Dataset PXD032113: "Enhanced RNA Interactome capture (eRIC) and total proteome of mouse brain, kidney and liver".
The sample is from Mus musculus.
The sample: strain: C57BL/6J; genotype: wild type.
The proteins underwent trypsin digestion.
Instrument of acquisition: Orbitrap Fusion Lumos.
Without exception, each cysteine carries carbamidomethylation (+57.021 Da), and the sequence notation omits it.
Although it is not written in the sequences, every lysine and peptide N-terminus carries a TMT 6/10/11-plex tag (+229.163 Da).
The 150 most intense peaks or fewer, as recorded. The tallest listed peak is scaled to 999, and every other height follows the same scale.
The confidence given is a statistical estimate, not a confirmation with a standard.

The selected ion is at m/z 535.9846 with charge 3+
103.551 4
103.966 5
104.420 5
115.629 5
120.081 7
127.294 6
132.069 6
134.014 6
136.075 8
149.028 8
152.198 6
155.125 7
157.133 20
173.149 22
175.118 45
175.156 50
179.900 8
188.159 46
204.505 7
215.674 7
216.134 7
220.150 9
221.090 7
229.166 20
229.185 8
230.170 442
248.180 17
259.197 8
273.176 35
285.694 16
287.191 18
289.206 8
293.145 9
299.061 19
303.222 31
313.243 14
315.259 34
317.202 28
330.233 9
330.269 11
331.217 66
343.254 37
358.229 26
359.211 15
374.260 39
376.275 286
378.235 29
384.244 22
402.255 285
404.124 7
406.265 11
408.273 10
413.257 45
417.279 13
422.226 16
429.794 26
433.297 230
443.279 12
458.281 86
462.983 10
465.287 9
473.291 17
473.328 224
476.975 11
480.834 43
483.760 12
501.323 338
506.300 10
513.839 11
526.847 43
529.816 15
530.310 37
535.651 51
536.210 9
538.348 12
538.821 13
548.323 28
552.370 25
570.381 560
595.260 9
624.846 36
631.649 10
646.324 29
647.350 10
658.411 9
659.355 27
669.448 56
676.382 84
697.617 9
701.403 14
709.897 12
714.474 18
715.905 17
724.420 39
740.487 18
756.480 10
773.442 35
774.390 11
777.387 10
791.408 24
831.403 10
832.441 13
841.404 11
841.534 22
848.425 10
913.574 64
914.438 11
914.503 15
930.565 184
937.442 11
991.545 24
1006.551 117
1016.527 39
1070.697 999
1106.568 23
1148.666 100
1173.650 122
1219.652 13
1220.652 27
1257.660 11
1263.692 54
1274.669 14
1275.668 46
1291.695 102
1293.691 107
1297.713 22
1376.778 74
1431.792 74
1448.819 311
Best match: IDKDQDGK [near certain]
Calculated monoisotopic mass: 1604.9342 Da
Error: -1.4 ppm
Share of listed intensity explained: 26%
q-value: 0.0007
Observed mass: 1604.932 Da
Order taken from the database: none
Marked peaks:
230.170,cleaved tag
315.259,a1
343.254,b1
376.275,y1
408.273,b3^2
433.297,y2
458.281,b2
529.816,b5^2
530.310,precursor-NH3^3
548.323,y3
659.355,y4-NH3
676.382,y4
774.390,y5-NH3
791.408,y5
930.565,b4
1148.666,y6
1173.650,b6
1263.692,y7